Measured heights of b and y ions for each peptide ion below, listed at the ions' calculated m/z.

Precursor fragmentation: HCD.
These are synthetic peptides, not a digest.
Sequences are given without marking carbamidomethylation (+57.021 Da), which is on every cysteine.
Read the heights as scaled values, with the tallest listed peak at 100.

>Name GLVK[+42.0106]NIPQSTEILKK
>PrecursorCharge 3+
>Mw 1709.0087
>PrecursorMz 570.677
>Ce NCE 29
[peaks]
147.113 / 26 y1
171.113 / 37 b2
270.181 / 30 b3
275.208 / 6 y2
366.237 / 4 y6²⁺
388.292 / 4 y3
409.753 / 4 y7²⁺
501.376 / 4 y4
522.308 / 62 y9²⁺
554.330 / 5 b5
578.850 / 6 y10²⁺
630.419 / 6 y5
635.872 / 18 y11²⁺
720.925 / 69 y12²⁺
731.466 / 11 y6
770.459 / 47 y13²⁺
818.498 / 29 y7
1043.609 / 100 y9

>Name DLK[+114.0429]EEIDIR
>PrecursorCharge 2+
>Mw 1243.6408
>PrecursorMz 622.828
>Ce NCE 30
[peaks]
175.119 / 13 y1
229.118 / 6 b2
288.203 / 96 y2
403.230 / 18 y3
471.256 / 50 b3
508.772 / 63 y7²⁺
516.314 / 16 y4
565.314 / 14 y8²⁺
600.299 / 6 b4
645.357 / 41 y5
729.341 / 15 b5
774.399 / 100 y6
842.425 / 5 b6
957.452 / 5 b7
1016.537 / 26 y7
1070.536 / 1 b8

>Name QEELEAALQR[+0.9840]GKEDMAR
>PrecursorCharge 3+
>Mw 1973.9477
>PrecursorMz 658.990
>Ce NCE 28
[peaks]
175.119 / 5 y1
246.156 / 2 y2
258.108 / 15 b2
377.197 / 12 y3
387.151 / 11 b3
403.695 / 18 y7²⁺
482.237 / 12 y8²⁺
492.223 / 6 y4
500.235 / 3 b4
546.267 / 18 y9²⁺
602.809 / 33 y10²⁺
621.266 / 12 y5
638.327 / 45 y11²⁺
673.846 / 100 y12²⁺
738.367 / 85 y13²⁺
749.361 / 3 y6
794.909 / 33 y14²⁺
806.383 / 54 y7
859.431 / 40 y15²⁺
923.952 / 9 y16²⁺
963.468 / 9 y8
1091.526 / 7 y9

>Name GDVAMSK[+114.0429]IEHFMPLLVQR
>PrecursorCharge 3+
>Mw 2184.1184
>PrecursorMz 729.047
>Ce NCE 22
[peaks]
173.056 / 2 b2
175.119 / 3 y1
272.124 / 30 b3
343.161 / 29 b4
363.237 / 18 y6²⁺
402.246 / 3 y3
474.202 / 15 b5
502.292 / 3 y8²⁺
515.330 / 3 y4
561.234 / 4 b6
570.821 / 10 y9²⁺
628.414 / 2 y5
635.342 / 7 y10²⁺
665.316 / 11 b11²⁺
691.884 / 13 y11²⁺
725.467 / 75 y6
730.837 / 47 b12²⁺
803.372 / 4 b7
812.953 / 21 y12²⁺
835.905 / 4 b14²⁺
856.469 / 81 y13²⁺
892.447 / 2 b15²⁺
916.456 / 3 b8
921.990 / 100 y14²⁺
957.508 / 83 y15²⁺
1003.576 / 5 y8
1007.042 / 7 y16²⁺
1045.498 / 2 b9
1460.666 / 3 b12

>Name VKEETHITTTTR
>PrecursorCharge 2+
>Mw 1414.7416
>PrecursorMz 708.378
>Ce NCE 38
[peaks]
175.119 / 39 y1
228.171 / 26 b2
357.213 / 28 b3
377.214 / 13 y3
415.230 / 13 y7²⁺
478.262 / 24 y4
579.310 / 100 y5
594.796 / 12 y10²⁺
658.844 / 46 y11²⁺
692.394 / 88 y6
724.362 / 11 b6
829.453 / 92 y7
930.500 / 75 y8
1059.543 / 56 y9
1188.585 / 81 y10

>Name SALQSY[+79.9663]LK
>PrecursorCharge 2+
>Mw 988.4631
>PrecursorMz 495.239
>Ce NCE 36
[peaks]
147.113 / 17 y1
159.076 / 46 b2
260.197 / 24 y2
272.160 / 10 b3
295.633 / 1 y4²⁺
359.662 / 1 y5²⁺
503.227 / 24 y3
590.259 / 100 y4
718.317 / 6 y5
831.401 / 21 y6
902.438 / 1 y7